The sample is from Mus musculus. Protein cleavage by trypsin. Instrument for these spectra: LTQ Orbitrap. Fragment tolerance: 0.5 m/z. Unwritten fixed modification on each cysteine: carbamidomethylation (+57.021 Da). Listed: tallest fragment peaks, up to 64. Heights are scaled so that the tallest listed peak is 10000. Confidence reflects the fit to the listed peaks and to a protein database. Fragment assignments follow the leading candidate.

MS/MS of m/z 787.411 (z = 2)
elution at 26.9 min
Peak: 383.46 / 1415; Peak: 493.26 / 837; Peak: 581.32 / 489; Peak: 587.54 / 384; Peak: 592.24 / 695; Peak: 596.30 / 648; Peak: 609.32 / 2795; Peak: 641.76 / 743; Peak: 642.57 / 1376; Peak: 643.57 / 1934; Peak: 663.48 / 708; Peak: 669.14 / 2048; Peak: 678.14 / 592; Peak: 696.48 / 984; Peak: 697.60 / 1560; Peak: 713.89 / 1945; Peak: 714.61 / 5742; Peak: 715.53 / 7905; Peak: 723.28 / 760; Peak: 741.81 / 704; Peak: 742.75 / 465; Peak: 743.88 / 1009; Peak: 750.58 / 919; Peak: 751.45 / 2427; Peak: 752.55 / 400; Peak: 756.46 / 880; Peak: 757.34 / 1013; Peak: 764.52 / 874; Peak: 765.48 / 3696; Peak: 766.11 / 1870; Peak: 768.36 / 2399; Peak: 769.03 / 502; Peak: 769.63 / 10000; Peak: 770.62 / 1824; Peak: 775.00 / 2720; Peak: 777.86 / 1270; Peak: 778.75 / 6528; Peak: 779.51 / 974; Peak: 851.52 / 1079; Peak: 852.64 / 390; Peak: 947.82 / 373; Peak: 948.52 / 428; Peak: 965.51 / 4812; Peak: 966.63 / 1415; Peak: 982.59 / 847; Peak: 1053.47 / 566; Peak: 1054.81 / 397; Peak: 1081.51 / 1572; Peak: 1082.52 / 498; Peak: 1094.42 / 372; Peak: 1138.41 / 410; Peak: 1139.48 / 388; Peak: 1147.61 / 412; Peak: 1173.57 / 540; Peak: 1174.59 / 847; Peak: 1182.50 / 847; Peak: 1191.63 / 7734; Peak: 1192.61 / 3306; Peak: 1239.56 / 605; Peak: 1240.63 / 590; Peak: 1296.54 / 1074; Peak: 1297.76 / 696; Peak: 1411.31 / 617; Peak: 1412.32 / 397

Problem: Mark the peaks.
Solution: 493.26: y(5), 663.48: y(7), 764.52: y(8), 851.52: y(9), 965.51: y(10), 1094.42: y(11), 1191.63: y(12), 596.30: y(12)++, 609.32: b(5), 723.28: b(6), 982.59: b(9), 1081.51: b(10), 1182.50: b(11), 1239.56: b(12), 1296.54: b(13), 948.52: y(10)-NH3, 1173.57: y(12)-H2O, 1174.59: y(12)-NH3, 592.24: b(5)-NH3, 581.32: a(5), 1053.47: a(10), 778.75: prec-H2O++, 852.64: y(9) iso1, 966.63: y(10) iso1, 1082.52: b(10) iso1, 1192.61: y(12) iso1, 1240.63: b(12) iso1

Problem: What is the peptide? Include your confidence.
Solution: GYR[+6.0201]PENSTAVTGGPR[+6.0201]
Conf.: high, 99%

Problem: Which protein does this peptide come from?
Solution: Activating signal cointegrator 1 complex subunit 2 (Ascc2, Q91WR3), residues 693 to 707.

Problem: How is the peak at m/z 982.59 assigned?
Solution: m/z 982.59 is identified as b(9), representing the first 9 residues (GYRPENSTA), charge 1+.

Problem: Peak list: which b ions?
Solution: b5, b6, b9, b10, b11, b12 and b13.